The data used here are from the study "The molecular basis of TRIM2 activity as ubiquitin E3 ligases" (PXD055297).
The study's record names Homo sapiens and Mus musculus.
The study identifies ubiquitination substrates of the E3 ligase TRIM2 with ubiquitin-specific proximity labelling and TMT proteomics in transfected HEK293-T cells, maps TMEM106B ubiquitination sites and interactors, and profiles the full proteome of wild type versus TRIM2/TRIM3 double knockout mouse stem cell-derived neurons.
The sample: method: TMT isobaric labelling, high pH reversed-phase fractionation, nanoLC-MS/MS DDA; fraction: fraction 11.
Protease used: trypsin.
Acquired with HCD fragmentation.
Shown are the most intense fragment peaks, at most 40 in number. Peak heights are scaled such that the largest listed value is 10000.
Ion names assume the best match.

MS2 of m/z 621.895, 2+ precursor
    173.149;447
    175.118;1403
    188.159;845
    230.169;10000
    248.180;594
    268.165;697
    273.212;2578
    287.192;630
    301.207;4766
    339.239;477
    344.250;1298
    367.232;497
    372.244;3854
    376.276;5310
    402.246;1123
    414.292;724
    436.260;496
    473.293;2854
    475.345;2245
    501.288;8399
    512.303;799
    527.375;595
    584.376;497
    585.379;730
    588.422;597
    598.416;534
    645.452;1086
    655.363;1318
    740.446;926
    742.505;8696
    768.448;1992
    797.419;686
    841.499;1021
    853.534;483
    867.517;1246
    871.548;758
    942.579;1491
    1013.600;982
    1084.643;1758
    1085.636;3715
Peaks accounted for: [(230.169, "tag ion"), (268.165, "internal-PGL"), (273.212, "a1"), (301.207, "b1"), (344.250, "a2"), (367.232, "internal-PGLV"), (372.244, "b2"), (376.276, "y1"), (473.293, "a3"), (475.345, "y2"), (501.288, "b3"), (645.452, "y4"), (655.363, "b5"), (742.505, "y5"), (768.448, "b6"), (853.534, "y6-H2O"), (867.517, "b7"), (871.548, "y6"), (942.579, "y7")]
Candidates: {"(+229.16)-AAEPGLVK(+229.16)": "99%"}
Mods: a TMT 6/10/11-plex tag on the N-terminus and a TMT 6/10/11-plex tag on K8; Chemical formula: C51[13C]8H101N11[15N]2O15; Bonds covered: 7 of 7; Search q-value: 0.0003; Neutral mass: 1241.775 Da; Residues whose order the peaks leave open: none